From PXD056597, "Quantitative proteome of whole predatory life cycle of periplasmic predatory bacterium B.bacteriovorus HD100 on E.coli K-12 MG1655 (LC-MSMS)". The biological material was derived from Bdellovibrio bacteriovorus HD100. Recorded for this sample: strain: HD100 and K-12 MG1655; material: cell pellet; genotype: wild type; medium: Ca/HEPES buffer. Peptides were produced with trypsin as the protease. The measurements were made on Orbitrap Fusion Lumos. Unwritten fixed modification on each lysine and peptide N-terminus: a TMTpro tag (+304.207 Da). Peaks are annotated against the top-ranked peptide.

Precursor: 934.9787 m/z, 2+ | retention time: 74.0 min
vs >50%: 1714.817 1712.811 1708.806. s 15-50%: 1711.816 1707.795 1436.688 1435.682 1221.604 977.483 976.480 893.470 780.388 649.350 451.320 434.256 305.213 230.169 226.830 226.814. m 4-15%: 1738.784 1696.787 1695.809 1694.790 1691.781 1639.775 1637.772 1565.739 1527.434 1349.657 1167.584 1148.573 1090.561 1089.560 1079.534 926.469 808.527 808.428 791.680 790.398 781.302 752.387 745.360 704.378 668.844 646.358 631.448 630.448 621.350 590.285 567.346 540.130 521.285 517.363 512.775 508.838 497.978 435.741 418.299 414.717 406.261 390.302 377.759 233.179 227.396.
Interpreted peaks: [(590.29, "y6"), (790.40, "y8 +SL"), (976.48, "y9 +W"), (1089.56, "y10 +I"), (1435.68, "y13 +SQM"), (434.26, "b1 +E"), (521.29, "b2 +S"), (649.35, "b3 +Q"), (780.39, "b4 +M"), (893.47, "b5 +I"), (1079.53, "b6 +W"), (1148.57, "b7-H2O"), (406.26, "a1"), (621.35, "a3"), (752.39, "a4"), (926.47, "parent-NH3++"), (305.21, "intact tag"), (1436.69, "y13 isotope")]
Best candidate: ESQMIWSLGASAER
Conf.: firm, 99%
PTMs: only the fixed ones | Elemental formula: C74[13C]7H130N20[15N]2O26S | Calculated monoisotopic mass: 1867.9423 Da | Error: +0.3 ppm | Protein: Outer membrane protein beta-barrel domain-containing protein (Bd0101, Q6MRH9) | Location: 342-355 | Measured neutral mass: 1867.943 Da | Residues the ladder does not order: S7-L8, G9-R14